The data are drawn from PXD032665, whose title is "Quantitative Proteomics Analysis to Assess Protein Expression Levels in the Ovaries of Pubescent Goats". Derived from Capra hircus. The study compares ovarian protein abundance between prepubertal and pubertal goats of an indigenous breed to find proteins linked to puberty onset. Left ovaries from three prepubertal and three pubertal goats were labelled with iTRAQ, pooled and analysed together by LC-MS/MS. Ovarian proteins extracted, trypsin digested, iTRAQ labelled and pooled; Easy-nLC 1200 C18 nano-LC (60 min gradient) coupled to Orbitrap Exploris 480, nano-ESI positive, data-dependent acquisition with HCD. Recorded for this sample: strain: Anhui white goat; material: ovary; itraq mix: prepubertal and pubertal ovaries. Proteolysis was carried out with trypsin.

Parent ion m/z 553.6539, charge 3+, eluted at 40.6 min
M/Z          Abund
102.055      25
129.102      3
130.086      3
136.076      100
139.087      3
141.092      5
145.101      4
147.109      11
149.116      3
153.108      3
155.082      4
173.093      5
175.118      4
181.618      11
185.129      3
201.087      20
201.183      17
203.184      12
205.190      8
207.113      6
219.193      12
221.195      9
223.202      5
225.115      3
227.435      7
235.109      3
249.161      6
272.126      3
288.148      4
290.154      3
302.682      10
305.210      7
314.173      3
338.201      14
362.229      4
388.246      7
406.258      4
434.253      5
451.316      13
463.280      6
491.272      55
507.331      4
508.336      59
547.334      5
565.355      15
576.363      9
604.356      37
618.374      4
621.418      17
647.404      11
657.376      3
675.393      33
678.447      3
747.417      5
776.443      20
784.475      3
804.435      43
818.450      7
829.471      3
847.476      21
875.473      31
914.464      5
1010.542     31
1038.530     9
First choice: [+304.2054]-EIAEAYLGGK[+304.2054]
Estimated confidence: 99%
PTMs: an iTRAQ 8-plex tag on the N-terminus and an iTRAQ 8-plex tag on K10 | Calculated monoisotopic mass: 1657.9500 Da | Error: -6.1 ppm | Share of listed intensity explained: 36% | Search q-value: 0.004 | Observed mass: 1657.940 Da
Identified fragments: 136.076 imm Y, 508.336 y2, 604.356 y9-H2O++, 102.055 imm E, 565.355 y3, 451.316 y1, 818.450 b5, 305.210 tag ion, 547.334 b2, 747.417 b4, 434.253 b1, 406.258 a1, 618.374 b3, 678.447 y4